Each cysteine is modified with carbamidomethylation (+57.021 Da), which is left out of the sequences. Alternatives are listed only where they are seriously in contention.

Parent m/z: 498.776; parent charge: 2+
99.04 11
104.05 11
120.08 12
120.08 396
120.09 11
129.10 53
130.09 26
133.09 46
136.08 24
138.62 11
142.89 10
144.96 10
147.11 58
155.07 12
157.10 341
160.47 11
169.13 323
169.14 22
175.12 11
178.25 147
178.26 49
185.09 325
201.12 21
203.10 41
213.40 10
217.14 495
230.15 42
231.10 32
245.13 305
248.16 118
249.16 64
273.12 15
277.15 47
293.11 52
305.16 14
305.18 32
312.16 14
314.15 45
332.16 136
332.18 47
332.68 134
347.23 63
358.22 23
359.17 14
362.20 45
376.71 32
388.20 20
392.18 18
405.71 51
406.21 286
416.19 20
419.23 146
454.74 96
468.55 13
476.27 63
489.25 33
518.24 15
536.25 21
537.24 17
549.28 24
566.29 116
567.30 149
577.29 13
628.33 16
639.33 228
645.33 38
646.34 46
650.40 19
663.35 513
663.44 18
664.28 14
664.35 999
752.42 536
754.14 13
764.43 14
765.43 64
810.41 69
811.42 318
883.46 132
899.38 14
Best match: no confident match

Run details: Biological source: Homo sapiens. Digested with trypsin. MS instrument: Orbitrap Fusion Lumos | fragmentation: HCD.